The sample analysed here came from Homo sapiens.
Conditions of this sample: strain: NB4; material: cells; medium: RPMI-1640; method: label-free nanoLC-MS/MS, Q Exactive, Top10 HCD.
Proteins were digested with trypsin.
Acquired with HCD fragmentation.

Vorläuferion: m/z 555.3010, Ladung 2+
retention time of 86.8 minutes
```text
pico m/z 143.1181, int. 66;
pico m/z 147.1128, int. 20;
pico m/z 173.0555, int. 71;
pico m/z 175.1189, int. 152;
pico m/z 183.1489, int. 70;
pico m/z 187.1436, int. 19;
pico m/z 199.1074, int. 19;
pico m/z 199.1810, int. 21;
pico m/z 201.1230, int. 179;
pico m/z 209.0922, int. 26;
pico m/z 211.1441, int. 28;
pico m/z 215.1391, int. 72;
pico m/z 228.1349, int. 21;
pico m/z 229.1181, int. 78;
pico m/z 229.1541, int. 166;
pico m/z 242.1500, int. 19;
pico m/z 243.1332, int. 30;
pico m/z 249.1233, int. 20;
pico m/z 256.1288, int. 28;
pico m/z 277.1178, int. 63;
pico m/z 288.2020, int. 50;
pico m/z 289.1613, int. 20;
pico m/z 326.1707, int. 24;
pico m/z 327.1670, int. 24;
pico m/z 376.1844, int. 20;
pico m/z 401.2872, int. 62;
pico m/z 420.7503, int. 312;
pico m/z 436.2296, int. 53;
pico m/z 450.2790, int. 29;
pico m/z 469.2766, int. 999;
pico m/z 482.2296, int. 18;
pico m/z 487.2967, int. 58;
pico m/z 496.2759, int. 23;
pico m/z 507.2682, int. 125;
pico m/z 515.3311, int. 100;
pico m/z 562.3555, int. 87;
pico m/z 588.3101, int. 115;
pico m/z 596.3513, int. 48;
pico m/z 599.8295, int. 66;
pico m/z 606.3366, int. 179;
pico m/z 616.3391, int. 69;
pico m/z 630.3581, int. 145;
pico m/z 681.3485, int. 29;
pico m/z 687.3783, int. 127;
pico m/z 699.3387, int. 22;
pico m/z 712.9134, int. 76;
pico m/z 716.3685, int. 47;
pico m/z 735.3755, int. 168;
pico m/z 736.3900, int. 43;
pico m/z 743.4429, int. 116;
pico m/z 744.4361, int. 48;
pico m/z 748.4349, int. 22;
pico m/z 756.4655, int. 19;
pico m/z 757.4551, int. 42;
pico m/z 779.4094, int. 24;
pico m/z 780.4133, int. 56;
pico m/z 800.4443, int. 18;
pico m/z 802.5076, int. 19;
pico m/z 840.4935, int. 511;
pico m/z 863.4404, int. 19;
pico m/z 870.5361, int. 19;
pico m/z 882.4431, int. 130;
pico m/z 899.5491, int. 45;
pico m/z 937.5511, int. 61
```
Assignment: [Carbamyl]-Q[Deamidated]PPIDNIIR (confident, 99%)
PTMs: carbamylation on the N-terminus and deamidation on Q1; Calculated mass: 1108.5877 Da; Source protein: Importin subunit alpha-1 (KPNA2, P52292); Residues: 109-117; Taxon: Homo sapiens; Neutral mass: 1108.587 Da
Assigned peaks:
| m/z | ion |
|---|---|
| 175.1189 | y1 +R |
| 288.2020 | y2 +I |
| 401.2872 | y3 +I |
| 515.3311 | y4 +N |
| 630.3581 | y5 +D |
| 743.4429 | y6 +I |
| 840.4935 | y7 +P |
| 420.7503 | y7^2 |
| 937.5511 | y8 +P |
| 469.2766 | y8^2 |
| 173.0555 | b1 +[Carbamyl]-Q[Deamidated] |
| 183.1489 | int. PI-CO |
| 201.1230 | int. ID-CO |
| 211.1441 | int. PI |
| 228.1349 | int. NI |
| 229.1181 | int. ID |
| 326.1707 | int. PID |